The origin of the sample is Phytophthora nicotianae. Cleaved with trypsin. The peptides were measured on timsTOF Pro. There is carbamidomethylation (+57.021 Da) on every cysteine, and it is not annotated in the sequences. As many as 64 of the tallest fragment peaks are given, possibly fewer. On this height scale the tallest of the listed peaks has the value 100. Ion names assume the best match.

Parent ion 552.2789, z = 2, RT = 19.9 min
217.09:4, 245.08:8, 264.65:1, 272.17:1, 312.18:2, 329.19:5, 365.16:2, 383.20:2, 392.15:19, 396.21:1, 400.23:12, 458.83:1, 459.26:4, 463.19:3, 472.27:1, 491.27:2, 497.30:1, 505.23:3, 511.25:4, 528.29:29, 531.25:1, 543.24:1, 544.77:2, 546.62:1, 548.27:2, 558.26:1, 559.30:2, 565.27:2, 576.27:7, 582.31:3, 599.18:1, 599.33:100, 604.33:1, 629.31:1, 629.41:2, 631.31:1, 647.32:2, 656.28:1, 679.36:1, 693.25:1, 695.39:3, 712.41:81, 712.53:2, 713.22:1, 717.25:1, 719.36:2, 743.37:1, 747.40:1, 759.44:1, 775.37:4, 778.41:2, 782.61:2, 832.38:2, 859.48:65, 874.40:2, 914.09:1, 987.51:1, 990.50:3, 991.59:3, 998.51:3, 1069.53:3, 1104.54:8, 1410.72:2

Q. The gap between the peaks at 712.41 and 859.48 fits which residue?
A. They sit 147.07 apart, and that matches phenylalanine (F) (residue mass 147.07).

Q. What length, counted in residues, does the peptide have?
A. Residue count: 10.

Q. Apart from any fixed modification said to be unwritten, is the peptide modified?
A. None.

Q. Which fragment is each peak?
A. y2 (272.17), y3 (329.19), y4 (400.23), y5 (528.29), y5^2 (264.65), y6 (599.33), y7 (712.41), y8 (859.48), b2 (245.08), b3 (392.15), b4 (505.23), b5 (576.27), b7 (775.37), b8 (832.38), y4-NH3 (383.20), y6-NH3 (582.31), y7-NH3 (695.39), b5-H2O (558.26), a2 (217.09)

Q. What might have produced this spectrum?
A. DEFLAQAGPR
P(correct): 0.99

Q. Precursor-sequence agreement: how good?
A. The computed m/z is 552.2776; the error is therefore +2.3 ppm.

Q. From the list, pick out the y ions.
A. y2, y3, y4, y5, y6, y7 and y8.

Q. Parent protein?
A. Rab7 family GTPase (L917_13737, W2KPB6), residues 104 to 113 (not unique: other genes encoding it, 2).

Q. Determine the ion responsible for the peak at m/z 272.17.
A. m/z 272.17 represents y2, namely the last 2 residues (PR), charge 1+.